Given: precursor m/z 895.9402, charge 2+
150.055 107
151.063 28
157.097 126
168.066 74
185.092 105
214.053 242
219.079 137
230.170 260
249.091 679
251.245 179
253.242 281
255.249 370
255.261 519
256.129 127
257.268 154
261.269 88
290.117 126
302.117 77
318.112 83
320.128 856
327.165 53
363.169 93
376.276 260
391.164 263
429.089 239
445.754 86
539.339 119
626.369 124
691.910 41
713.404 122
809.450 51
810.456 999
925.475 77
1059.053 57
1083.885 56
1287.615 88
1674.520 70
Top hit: TM[Oxidation]AAISSSTDPSSYK[TMT6plex]
Confidence: 0.99
Modified residues: oxidation on M2 and a TMT 6/10/11-plex tag on K15; Elemental formula: C72[13C]4H124N17[15N]O29S; Theoretical neutral mass: 1789.8607 Da; Matched intensity: 62%; Protein: Ornithine aminotransferase (A0A3Q2EC45); Location: 178-192; Residues whose order the peaks leave open: T1-M2, S6-T9
Annotation: y5+ at 810.456, b3+ at 320.128, b2+ at 249.091, b4+ at 391.164, tag ion at 230.170, y1+ at 376.276, internal-M[Oxidation]A at 219.079, b3-CH4SO+ at 256.129, internal-M[Oxidation]AA at 290.117, y3+ at 626.369, y4+ at 713.404, y2+ at 539.339, b2-CH4SO+ at 185.092, a4+ at 363.169, y10+ at 1287.615, y6+ at 925.475, b3-H2O+ at 302.117, b4-CH4SO+ at 327.165

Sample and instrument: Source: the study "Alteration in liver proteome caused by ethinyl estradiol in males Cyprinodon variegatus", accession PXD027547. Taxon: Cyprinodon variegatus. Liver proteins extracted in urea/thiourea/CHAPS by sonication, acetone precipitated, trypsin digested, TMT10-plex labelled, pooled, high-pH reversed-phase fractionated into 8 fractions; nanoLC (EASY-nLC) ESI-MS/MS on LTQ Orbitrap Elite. For digestion, trypsin was used. Mass spectrometer used: LTQ Orbitrap Elite.